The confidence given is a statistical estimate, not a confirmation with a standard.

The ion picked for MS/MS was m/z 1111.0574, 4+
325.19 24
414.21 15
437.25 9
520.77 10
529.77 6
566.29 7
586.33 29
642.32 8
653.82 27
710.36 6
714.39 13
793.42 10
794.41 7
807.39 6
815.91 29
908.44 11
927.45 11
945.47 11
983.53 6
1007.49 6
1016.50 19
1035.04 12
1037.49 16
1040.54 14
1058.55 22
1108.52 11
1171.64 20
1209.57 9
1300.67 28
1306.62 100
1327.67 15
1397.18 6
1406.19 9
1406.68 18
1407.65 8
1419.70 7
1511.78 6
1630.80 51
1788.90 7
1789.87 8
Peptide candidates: {"IHYLDTTTLIEPAPRYPSPPM(+15.99)GSVSAPNLPTAEDNLEYVR": "90%"}
Elemental formula: C198H306N50O64S
Calculated mass: 4440.1948 Da
Observed mass: 4440.200 Da
Fragment assignments:
- y3, 437.25
- y4, 566.29
- y6, 793.42
- y7, 908.44
- y8, 1037.49
- y9, 1108.52
- y10, 1209.57
- y11, 1306.62
- y11(2+), 653.82
- y12, 1419.70
- y12(2+), 710.36
- y14, 1630.80
- y14(2+), 815.91
- y19(2+), 1016.50
- b3, 414.21
- b5, 642.32
- b8, 945.47
- b9, 1058.55
- b9(2+), 529.77
- b10, 1171.64
- b10(2+), 586.33
- b11, 1300.67
- b18(2+), 1035.04
- b26(2+), 1406.19
- y14-17(2+), 807.39
- y19-18(2+), 1007.49
- b8-18, 927.45
- b9-18, 1040.54
- b9-18(2+), 520.77
- b26-18(2+), 1397.18
- internal PNL, 325.19
- b26(2+) isotope, 1406.68

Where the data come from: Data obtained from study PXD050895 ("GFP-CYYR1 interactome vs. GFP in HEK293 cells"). Sample species: Homo sapiens. GFP-Trap pull-down from transfected HEK293 lysates, on-bead trypsin/LysC digestion, C18 StageTip desalting; nanoLC (50 cm C18, 91 min gradient) on Q Exactive HF-X, data-dependent top-20 HCD, label-free quantification. The sample: strain: HEK293; material: cell lysate; extract: GFP-Trap affinity pull-down. The enzyme used for digestion was trypsin. The instrument in this experiment was Q Exactive HF-X; ions were fragmented by HCD.